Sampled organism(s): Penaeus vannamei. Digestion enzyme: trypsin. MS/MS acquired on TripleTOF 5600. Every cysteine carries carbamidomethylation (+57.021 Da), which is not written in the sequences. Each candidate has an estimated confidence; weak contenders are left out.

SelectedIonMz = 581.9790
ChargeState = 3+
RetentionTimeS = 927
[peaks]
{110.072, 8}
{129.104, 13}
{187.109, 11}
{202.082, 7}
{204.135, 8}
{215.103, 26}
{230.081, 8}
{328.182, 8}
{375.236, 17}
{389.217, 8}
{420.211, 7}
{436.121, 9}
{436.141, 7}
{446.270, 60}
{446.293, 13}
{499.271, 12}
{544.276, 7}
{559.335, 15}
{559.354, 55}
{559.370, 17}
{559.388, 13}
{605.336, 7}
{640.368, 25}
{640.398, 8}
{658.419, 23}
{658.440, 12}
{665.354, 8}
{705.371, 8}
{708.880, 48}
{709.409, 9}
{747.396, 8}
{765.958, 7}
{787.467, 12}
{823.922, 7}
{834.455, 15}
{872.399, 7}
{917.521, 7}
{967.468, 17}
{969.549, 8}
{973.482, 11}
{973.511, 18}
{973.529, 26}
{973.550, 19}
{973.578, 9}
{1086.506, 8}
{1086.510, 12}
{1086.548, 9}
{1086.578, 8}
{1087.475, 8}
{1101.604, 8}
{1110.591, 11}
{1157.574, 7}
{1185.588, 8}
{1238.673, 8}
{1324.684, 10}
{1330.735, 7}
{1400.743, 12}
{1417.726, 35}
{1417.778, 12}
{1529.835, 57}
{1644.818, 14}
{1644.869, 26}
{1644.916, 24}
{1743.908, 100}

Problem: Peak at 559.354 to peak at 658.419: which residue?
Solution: Difference 99.065, in line with valine (V) (residue mass 99.068).

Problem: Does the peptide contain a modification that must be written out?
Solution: No, nothing to report.

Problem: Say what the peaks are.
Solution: {"187.109": "a2", "215.103": "b2", "328.182": "b3", "375.236": "y3", "446.270": "y4", "559.354": "y5", "658.419": "y6", "665.354": "y12^2", "708.880": "y13^2", "787.467": "y7", "973.529": "y9", "1086.506": "b10", "1101.604": "y10", "1157.574": "a11", "1185.588": "b11", "1529.835": "y14", "1644.869": "y15"}

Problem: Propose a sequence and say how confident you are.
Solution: VDISNNKGEEVLATVR
Conf.: almost certain

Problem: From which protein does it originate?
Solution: Hemocyanin subunit L1 (A0A059TEW9), residues 487 to 502; number of other genes with the same peptide: 1.

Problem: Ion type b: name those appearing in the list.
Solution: b2, b3, b10 and b11.